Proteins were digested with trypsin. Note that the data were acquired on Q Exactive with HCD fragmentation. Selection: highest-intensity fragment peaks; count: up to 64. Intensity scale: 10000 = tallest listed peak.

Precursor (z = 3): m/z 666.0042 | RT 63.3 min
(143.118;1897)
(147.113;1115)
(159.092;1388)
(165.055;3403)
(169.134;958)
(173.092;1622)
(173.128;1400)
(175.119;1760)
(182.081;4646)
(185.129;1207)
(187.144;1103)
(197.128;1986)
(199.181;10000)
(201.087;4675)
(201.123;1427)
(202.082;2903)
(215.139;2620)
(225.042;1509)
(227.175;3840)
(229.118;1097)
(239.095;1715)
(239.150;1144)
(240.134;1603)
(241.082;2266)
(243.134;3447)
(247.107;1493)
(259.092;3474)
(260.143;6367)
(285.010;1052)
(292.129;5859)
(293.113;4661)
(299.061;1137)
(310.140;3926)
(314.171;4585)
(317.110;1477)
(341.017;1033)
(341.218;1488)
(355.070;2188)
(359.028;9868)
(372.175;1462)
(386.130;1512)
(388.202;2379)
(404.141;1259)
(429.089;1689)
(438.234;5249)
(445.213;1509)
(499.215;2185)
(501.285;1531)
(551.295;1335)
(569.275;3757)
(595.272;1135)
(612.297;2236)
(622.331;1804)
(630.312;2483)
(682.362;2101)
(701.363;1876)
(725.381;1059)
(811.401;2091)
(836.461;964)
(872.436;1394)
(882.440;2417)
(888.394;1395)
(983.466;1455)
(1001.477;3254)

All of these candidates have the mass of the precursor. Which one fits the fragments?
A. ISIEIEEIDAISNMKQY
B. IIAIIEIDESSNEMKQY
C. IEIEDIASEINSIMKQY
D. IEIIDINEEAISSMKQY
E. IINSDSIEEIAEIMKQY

Answer: E
Matched ions (b and y): 5 for A, 5 for B, 6 for C, 6 for D and 12 for E.

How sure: 0.99
Ions assigned:
m/z 182.081: y1 +Y
m/z 310.140: y2 +Q
m/z 438.234: y3 +K
m/z 569.275: y4 +M
m/z 682.362: y5 +I
m/z 811.401: y6 +E
m/z 882.440: y7 +A
m/z 227.175: b2 +II
m/z 341.218: b3 +N
m/z 630.312: b6 +SDS
m/z 872.436: b8 +IE
m/z 1001.477: b9 +E
m/z 292.129: y2-H2O
m/z 293.113: y2-NH3
m/z 612.297: b6-H2O
m/z 725.381: b7-H2O
m/z 983.466: b9-H2O
m/z 199.181: a2
m/z 314.171: internal-EIA
m/z 317.110: internal-NSD
m/z 372.175: internal-IEE
m/z 388.202: internal-MKQ
m/z 404.141: internal-NSDS
m/z 445.213: internal-AEIM
m/z 501.285: internal-IMKQ